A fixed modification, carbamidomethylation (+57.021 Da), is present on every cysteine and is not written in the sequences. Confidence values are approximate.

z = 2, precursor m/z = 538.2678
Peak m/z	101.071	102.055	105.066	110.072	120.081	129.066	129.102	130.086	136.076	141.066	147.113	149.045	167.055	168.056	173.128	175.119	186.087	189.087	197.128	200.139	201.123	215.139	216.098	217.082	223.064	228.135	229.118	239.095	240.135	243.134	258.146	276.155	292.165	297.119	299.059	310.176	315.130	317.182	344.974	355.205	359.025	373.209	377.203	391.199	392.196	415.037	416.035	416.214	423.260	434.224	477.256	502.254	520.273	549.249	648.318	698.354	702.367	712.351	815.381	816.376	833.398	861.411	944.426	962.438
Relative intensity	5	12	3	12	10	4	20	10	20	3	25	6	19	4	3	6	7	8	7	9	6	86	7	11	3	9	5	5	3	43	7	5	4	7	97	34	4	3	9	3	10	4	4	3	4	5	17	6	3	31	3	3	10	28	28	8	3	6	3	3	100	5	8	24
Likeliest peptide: LEGQVDGTEK [99%]
Chemical formula: C44H74N12O19; Calculated mass: 1074.5193 Da; Cleavages seen: 8 of 9; Order taken from the database: G3-Q4
Assignments: 147.11: y1, 276.16: y2, 377.20: y3, 434.22: y4, 549.25: y5, 648.32: y6, 833.40: y8, 962.44: y9, 243.13: b2, 129.10: y1-H2O, 130.09: y1-NH3, 258.15: y2-H2O, 416.21: y4-H2O, 815.38: y8-H2O, 816.38: y8-NH3, 944.43: y9-H2O, 215.14: a2, 186.09: internal-GQ, 200.14: internal-QV-CO, 228.14: internal-QV, 297.12: internal-EGQ-H2O, 315.13: internal-EGQ, 101.07: immonium Q, 102.06: immonium E

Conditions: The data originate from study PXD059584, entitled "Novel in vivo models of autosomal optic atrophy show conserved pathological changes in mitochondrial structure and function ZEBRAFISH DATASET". The sample material stems from Danio rerio. Experimental condition: material: larval heads. Proteolysis was carried out with trypsin. Run on Q Exactive. Multiply charged fragments may be listed at their singly charged m/z, since the data were charge-deconvoluted.